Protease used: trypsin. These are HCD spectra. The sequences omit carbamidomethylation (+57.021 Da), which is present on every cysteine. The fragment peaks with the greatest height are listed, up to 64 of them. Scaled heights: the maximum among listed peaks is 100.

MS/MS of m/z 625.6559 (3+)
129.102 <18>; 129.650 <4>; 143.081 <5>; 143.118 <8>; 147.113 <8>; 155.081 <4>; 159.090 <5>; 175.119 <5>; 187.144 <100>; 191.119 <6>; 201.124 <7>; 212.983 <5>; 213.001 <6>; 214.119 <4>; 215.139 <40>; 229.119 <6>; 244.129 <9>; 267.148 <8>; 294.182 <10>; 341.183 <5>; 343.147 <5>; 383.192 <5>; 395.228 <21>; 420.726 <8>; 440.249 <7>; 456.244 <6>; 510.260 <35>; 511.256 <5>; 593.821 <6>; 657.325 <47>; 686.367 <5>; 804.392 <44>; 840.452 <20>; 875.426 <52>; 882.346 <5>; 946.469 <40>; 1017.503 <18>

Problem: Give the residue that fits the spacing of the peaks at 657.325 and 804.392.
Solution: Here the gap is 147.067, a match for phenylalanine (F) with its residue mass of 147.068.

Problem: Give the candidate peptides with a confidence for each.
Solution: TLSGVVEATAAAFFN(deam)TFK (prob. 0.99)

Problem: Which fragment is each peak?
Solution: 187.144: a2; 875.426: y7; 657.325: y5; 804.392: y6; 215.139: b2; 946.469: y8; 510.260: y4; 395.228: y3; 840.452: b9-H2O; 1017.503: y9; 129.102: y1-H2O; 294.182: y2; 244.129: int SGV; 147.113: y1; 201.124: int LS; 440.249: b5-H2O; 229.119: int VE; 143.081: int AA; 686.367: b7; 341.183: b4-H2O; 214.119: int AAA

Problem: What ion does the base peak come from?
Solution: It is a2 at m/z 187.144: the first 2 residues (TL), charge 1+, minus CO.